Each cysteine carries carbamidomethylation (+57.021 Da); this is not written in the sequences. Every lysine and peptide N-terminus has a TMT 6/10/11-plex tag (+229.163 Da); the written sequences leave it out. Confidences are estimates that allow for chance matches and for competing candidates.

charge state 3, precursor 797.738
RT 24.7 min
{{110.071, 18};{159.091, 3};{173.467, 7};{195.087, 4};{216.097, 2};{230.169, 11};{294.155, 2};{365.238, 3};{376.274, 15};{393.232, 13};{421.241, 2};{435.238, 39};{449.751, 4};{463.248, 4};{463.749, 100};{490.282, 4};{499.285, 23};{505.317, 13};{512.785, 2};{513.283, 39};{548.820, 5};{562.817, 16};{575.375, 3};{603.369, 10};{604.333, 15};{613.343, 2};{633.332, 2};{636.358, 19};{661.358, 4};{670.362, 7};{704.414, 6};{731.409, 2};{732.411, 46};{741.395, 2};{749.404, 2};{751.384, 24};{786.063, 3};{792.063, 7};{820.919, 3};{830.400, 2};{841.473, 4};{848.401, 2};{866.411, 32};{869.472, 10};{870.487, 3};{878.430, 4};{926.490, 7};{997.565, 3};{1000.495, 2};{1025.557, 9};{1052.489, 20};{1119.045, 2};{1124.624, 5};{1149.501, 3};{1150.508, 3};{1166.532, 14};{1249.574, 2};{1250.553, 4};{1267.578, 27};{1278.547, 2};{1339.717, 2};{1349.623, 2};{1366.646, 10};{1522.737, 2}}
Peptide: YPIEHGVVTNWDDMEK [very strong]
Chemical formula: C102[13C]8H165N23[15N]2O32S | Theoretical neutral mass: 2390.1982 Da | Explained intensity: 90% | From protein: Actin (CTHT_0062070, G0SE15) | Taxon: Chaetomium thermophilum | Measured neutral mass: 2390.192 Da | Residues the ladder does not order: none
Annotation:
mz,ion
110.07,Imm-H
159.09,Imm-W
195.09,internal HG
216.10,internal TN
230.17,cleaved tag
294.16,internal HGV
365.24,a1
376.27,y1
393.23,b1
435.24,b5^2+
463.75,b6^2+
490.28,b2
505.32,y2
513.28,b7^2+
562.82,b8^2+
575.38,a3
603.37,b3
604.33,b9-H2O^2+
613.34,b9^2+
633.33,internal PIEHGV
636.36,y3
661.36,b10-H2O^2+
670.36,b10^2+
704.41,a4
732.41,b4
751.38,y4
792.06,precursor-NH3^3+
820.92,b12^2+
830.40,y12^2+
841.47,a5
848.40,y5-H2O
866.41,y5
869.47,b5
878.43,b13^2+
926.49,b6
997.57,a7
1025.56,b7
1052.49,y6
1124.62,b8
1149.50,y7-NH3
1150.51,y7-NH3 isotope
1166.53,y7
1249.57,y8-H2O
1250.55,y8-NH3
1267.58,y8
1339.72,b10
1349.62,y9-NH3
1366.65,y9
1522.74,y11

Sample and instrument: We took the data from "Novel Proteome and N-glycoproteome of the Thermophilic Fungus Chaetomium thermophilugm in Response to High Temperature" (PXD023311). Source species: Thermochaetoides thermophila. Protease: trypsin. Tandem mass spectra were obtained on Q Exactive Plus by means of HCD fragmentation.